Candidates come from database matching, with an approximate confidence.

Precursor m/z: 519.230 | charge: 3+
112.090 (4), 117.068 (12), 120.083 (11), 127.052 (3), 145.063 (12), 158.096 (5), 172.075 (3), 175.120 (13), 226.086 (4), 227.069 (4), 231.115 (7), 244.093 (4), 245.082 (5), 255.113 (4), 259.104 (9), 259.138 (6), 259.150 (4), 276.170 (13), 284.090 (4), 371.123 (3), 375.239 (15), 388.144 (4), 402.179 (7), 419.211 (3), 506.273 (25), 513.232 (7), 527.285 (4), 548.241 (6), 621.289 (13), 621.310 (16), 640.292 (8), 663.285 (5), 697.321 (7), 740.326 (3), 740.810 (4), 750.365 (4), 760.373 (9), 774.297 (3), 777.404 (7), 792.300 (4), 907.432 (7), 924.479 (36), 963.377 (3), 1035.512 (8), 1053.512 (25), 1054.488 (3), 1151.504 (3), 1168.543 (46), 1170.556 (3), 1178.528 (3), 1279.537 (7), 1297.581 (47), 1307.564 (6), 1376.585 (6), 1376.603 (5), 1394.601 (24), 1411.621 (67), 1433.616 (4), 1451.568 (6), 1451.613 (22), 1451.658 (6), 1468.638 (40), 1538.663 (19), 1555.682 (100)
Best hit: SGNEDEFRDMVTR
Posterior probability: 0.99
PTMs: none
Theoretical neutral mass: 1554.6733 Da
Intensity explained: 78%
Bond coverage: 12 of 12
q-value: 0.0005
Annotated peaks: 1555.682 is precursor | 1411.621 is y11 | 1297.581 is y10 | 1168.543 is y9 | 1468.638 is y12 | 924.479 is y7 | 1053.512 is y8 | 506.273 is y4 | 1394.601 is y11-NH3 | 1451.613 is y12-NH3 | 621.310 is y5 | 375.239 is y3 | 276.170 is y2 | 175.120 is y1 | 145.063 is b2 | 120.083 is imm(F) | 259.104 is b3 | 760.373 is y6-NH3 | 1035.512 is y8-H2O | 640.292 is y10-H2O^2 | 777.404 is y6 | 907.432 is y7-NH3 | 697.321 is y11-H2O^2 | 513.232 is precursor-H2O^3 | 231.115 is internal MV | 259.138 is y2-NH3 | 244.093 is internal NE | 388.144 is b4 | 1151.504 is y9-NH3 | 371.123 is b4-NH3 | 127.052 is b2-H2O

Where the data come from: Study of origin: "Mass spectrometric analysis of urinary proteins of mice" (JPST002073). Source species: Mus musculus. The study identifies urinary proteins that rise when proximal tubular endocytic uptake via megalin is lost. Urine from conditional megalin knockout mice was compared with control mice, and urine from cilastatin-treated C57BL/6J mice with vehicle-treated mice, with four mice per group and two injections per sample. Conditions of this sample: material: urine. Protein cleavage by trypsin. Note that the instrument was TripleTOF 5600.